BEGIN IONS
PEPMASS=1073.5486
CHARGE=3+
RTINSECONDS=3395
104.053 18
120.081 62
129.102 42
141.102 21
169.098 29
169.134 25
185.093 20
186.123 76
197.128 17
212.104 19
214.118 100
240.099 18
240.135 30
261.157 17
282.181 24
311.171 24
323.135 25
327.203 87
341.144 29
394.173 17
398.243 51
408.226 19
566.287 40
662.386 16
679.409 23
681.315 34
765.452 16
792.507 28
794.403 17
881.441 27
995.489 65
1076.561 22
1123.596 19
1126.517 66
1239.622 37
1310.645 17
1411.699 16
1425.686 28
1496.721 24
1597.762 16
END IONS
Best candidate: NVIAPALIGLEATEQTTADALMNSLDGTFNK (99%)
PTMs: none; Theoretical neutral mass: 3217.6177 Da; Precursor error: +2.0 ppm; Neutral mass: 3217.624 Da; Residues whose order the peaks leave open: N1-V2, P5-L7, G9-T16, G27-T28, N30-K31
Annotation: 104.05 (Imm-M); 120.08 (Imm-F); 129.10 (y1-H2O); 141.10 (int. AP-CO); 169.10 (int. AP); 186.12 (a2); 214.12 (b2); 240.14 (int. APA); 261.16 (y2); 282.18 (int. IAP); 327.20 (b3); 398.24 (b4); 408.23 (y3); 566.29 (y5); 662.39 (b7-NH3); 679.41 (b7); 681.32 (y6); 792.51 (b8); 794.40 (y7); 881.44 (y8); 995.49 (y9); 1126.52 (y10); 1239.62 (y11); 1310.65 (y12); 1425.69 (y13); 1496.72 (y14); 1597.76 (y15)

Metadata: Taxonomy: Akkermansia muciniphila ATCC BAA-835. The sample: strain: MucT (ATCC BAA-835); material: cells; medium: basal medium; treatment: vehicle control; time: 21 h. The digest was prepared with trypsin. Spectra were recorded on Orbitrap Exploris 480 using HCD fragmentation.